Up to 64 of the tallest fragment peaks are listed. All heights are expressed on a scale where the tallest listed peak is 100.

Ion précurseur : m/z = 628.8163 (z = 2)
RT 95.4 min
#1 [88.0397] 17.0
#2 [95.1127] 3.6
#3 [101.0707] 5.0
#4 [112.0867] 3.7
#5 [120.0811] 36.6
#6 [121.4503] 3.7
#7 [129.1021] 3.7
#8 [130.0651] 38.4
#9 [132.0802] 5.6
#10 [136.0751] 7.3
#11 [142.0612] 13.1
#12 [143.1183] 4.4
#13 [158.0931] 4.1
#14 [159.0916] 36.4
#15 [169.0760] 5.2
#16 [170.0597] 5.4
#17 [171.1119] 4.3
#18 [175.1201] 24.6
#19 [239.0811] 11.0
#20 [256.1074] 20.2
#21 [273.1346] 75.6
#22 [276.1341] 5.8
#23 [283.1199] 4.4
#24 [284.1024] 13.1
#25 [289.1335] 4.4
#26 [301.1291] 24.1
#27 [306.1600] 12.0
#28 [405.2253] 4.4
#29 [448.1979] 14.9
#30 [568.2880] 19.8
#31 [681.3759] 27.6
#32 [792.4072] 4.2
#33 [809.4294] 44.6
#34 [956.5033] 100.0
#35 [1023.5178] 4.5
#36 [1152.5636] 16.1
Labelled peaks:
- y1 +R, 175.1201
- y2 +M, 306.1600
- y3 +V, 405.2253
- y4 +Y, 568.2880
- y5 +L, 681.3759
- y6 +Q, 809.4294
- y7 +F, 956.5033
- b2 +NW, 301.1291
- b3 +F, 448.1979
- y1-NH3, 158.0931
- y2-NH3, 289.1335
- y4-NH3++, 276.1341
- y6-NH3, 792.4072
- b2-H2O, 283.1199
- b2-NH3, 284.1024
- a2, 273.1346
- immonium Q, 101.0707
- immonium R-NH3, 112.0867
- immonium F, 120.0811
- immonium Y, 136.0751
- immonium W, 159.0916
Candidates, best first:
1. NWFQLYVMR (confidence 99%)
Theoretical neutral mass: 1255.6172 Da | Error: +0.7 ppm | Explained intensity: 75% | Bonds covered: 7 of 8 | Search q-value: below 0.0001 | Precursor neutral mass: 1255.618 Da

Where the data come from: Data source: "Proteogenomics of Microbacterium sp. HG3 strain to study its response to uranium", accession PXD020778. The sample material stems from Microbacterium sp. The protein sample was treated with trypsin for digestion. Data were collected on Q Exactive HF.